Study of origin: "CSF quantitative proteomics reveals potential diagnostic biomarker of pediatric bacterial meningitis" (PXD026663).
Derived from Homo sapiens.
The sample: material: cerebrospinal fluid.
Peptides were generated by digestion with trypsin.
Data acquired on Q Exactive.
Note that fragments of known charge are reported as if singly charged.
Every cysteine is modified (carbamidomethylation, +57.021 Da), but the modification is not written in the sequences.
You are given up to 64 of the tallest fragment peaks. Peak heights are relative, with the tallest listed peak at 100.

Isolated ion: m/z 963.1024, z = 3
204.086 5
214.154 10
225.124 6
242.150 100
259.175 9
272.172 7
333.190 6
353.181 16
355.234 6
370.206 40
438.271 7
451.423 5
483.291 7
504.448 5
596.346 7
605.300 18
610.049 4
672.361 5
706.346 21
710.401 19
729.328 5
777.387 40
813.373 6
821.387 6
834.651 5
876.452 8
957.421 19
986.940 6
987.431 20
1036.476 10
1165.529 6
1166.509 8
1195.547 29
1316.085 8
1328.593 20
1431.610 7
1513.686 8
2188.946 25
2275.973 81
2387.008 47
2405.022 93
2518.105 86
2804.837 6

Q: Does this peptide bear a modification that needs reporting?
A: No modifications to list.

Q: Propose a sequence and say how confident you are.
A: GALQIESSEESDQGKYECVATNSAGTR, confident

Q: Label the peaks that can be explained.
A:
ion	m/z
a3	214.154
b3	242.150
y3	333.190
b4-17	353.181
int(LQI)	355.234
b4	370.206
b5	483.291
y6	605.300
y7	706.346
y8	777.387
y15^2+	821.387
y9	876.452
prec-17^3+	957.421
y18^2+	986.940
y10	1036.476
y11	1165.529
y12	1328.593
b14	1431.610
y14	1513.686
y20	2188.946
y21	2275.973
y22-18	2387.008
y22	2405.022
y23	2518.105

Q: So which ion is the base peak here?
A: At m/z 242.150 the ion is b3, which denotes the first 3 residues (GAL), charge 1+.

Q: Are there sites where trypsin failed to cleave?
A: Total missed: 1 (after K15).

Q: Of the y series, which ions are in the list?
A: y3, y6, y7, y8, y9, y10, y11, y12, y14, y15, y18, y20, y21, y22 and y23.